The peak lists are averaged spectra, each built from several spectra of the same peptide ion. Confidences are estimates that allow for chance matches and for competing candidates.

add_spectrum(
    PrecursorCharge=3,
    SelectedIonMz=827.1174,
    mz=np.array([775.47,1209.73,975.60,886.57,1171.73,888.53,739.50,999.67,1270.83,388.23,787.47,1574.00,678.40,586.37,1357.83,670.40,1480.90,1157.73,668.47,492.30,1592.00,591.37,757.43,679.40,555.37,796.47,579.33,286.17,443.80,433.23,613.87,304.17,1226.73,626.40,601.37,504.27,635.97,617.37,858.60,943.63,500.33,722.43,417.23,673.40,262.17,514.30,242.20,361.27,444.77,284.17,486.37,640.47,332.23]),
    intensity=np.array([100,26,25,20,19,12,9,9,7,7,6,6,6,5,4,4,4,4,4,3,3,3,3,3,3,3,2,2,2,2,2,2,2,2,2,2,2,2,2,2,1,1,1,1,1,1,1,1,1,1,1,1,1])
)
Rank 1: IRDGILAFIGDVSFSIPSVMVSR - very high
Modifications: none; Bonds covered: 16 of 22
Fragment matches:
y(2)	262.17
y(3)	361.27
y(7)++	388.23
b(8)++	443.80
y(4)	492.30
b(5)	555.37
b(11)++	586.37
y(5)	591.37
b(6)	668.47
b(13)-H2O++	670.40
y(6)	678.40
b(7)	739.50
y(7)-H2O	757.43
y(7)	775.47
b(15)-H2O++	787.47
b(15)++	796.47
b(8)	886.57
y(8)	888.53
y(9)	975.60
b(9)	999.67
b(11)	1171.73
y(11)	1209.73
b(12)	1270.83
b(13)	1357.83
y(14)	1480.90
b(15)-H2O	1574.00
b(15)	1592.00

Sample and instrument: The sample is from Rattus norvegicus. How were the ions fragmented? By CID. Fragments were measured at unit resolution, so match them within 0.5 m/z.